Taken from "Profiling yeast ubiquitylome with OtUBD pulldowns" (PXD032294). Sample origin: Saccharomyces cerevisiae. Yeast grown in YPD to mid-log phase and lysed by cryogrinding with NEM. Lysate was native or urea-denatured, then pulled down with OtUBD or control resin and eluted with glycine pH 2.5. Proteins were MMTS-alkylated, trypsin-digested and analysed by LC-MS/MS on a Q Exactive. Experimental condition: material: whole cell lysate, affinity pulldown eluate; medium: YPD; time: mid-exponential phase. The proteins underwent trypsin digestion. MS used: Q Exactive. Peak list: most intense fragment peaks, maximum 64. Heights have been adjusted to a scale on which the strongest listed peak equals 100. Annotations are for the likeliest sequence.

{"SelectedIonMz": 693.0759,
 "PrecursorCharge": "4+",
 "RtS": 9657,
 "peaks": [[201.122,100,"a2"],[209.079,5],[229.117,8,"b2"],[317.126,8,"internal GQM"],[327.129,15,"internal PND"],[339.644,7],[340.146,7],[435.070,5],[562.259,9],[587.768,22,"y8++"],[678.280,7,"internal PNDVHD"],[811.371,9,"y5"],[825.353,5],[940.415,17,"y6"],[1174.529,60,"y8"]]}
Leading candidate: DIPNDVHDFIGQMLPHEYYFYR
Estimated confidence: 60%
Observed mass: 2768.274 Da